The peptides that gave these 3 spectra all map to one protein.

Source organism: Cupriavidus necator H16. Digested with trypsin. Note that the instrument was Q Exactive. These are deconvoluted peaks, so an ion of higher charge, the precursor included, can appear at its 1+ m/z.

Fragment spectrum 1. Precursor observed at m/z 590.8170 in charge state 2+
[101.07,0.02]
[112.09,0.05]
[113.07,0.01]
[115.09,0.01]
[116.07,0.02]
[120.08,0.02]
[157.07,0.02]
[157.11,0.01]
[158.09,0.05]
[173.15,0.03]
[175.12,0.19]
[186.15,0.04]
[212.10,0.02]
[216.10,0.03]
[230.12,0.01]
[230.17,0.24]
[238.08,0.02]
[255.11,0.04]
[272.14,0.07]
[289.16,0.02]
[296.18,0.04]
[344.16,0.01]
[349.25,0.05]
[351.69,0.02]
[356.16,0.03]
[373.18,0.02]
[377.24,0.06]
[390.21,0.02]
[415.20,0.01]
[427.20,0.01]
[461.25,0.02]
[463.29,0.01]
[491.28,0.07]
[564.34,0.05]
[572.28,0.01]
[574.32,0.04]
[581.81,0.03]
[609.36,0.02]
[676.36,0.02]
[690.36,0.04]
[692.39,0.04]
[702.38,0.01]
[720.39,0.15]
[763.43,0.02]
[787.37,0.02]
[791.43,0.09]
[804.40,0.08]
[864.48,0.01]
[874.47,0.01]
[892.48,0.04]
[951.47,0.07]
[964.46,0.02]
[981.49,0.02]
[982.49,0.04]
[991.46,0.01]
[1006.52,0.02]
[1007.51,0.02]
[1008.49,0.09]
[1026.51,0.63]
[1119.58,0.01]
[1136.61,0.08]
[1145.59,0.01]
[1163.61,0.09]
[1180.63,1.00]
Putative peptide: [TMT6plex]-FNTQATNR - very high
Annotation: 101.07: Imm-Q, 112.09: Imm-R-NH3, 120.08: Imm-F, 157.11: y1-H2O+, 158.09: y1-NH3+, 175.12: y1+, 230.17: cleaved tag, 272.14: y2-NH3+, 289.16: y2+, 344.16: NTQ internal, 349.25: a1+, 373.18: y3-NH3+, 377.24: b1+, 390.21: y3+, 415.20: NTQA internal, 461.25: y4+, 463.29: a2+, 491.28: b2+, 564.34: a3+, 572.28: y5-NH3+, 574.32: b3-H2O+, 581.81: prec-H2O++, 690.36: y6+, 692.39: a4+, 702.38: b4-H2O+, 720.39: b4+, 763.43: a5+, 787.37: y7-NH3+, 791.43: b5+, 804.40: y7+, 864.48: a6+, 874.47: b6-H2O+, 892.48: b6+, 1006.52: b7+, 1180.63: prec+

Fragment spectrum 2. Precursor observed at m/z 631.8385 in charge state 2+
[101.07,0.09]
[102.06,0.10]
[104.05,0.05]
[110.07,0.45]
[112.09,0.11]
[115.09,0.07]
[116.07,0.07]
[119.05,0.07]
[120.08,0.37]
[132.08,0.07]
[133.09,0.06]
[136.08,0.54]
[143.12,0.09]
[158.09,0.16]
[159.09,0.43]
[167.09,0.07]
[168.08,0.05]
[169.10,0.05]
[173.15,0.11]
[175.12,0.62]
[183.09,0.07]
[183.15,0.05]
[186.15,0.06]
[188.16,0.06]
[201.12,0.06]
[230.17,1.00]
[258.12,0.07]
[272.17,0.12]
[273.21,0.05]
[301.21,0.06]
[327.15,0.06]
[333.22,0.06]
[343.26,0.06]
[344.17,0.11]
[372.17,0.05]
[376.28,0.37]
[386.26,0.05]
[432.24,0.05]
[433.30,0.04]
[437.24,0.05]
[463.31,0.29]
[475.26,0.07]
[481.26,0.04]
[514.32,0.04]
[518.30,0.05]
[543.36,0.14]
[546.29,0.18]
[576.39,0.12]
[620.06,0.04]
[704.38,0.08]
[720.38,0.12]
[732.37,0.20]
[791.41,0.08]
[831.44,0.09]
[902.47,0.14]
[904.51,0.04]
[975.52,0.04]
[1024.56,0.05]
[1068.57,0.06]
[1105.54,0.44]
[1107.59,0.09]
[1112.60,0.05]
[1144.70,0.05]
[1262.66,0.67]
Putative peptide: [TMT6plex]-MNAWVAWR - very high
Annotation: 104.05: Imm-M, 112.09: Imm-R-NH3, 158.09: y1-NH3+, 159.09: Imm-W, 175.12: y1+, 230.17: cleaved tag, 333.22: a1+, 344.17: y2-NH3+, 372.17: NAW internal, 432.24: y3+, 475.26: b2+, 518.30: a3+, 546.29: b3+, 704.38: a4+, 732.37: b4+, 831.44: b5+, 902.47: b6+

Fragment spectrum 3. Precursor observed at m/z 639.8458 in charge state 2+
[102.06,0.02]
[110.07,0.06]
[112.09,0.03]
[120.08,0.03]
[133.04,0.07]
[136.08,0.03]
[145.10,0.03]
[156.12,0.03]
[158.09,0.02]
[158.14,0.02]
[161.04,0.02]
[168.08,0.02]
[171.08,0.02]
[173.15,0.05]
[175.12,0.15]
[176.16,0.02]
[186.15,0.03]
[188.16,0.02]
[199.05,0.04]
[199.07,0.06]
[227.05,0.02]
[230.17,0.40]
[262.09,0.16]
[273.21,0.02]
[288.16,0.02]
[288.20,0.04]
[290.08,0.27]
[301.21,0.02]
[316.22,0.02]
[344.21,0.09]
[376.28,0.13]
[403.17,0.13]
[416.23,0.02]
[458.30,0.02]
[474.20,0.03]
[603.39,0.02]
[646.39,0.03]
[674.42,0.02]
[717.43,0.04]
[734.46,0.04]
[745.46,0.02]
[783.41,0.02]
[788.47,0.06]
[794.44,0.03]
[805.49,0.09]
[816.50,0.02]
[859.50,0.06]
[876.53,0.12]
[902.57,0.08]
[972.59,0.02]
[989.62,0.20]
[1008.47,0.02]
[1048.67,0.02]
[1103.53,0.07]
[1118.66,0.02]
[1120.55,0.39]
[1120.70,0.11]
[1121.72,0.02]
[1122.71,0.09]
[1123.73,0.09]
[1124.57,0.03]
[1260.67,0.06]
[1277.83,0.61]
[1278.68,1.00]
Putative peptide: C[Carbamidomethyl]ELAAAMK[TMT6plex]R - very high
Annotation: 102.06: Imm-E, 112.09: Imm-R-NH3, 133.04: a1+, 158.09: y1-NH3+, 175.12: y1+, 230.17: cleaved tag, 262.09: a2+, 290.08: b2+, 403.17: b3+, 474.20: b4+, 646.39: y3-NH3+, 717.43: y4-NH3+, 734.46: y4+, 788.47: y5-NH3+, 805.49: y5+, 859.50: y6-NH3+, 876.53: y6+, 972.59: y7-NH3+, 989.62: y7+, 1118.66: y8+

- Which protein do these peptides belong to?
  Lysozyme C (LYZ, P00698, Gallus gallus).

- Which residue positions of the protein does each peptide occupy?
  CELAAAMKR (24-32), FNTQATNR (56-63), MNAWVAWR (123-130).

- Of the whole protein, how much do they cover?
  25 out of 147 residues (17%).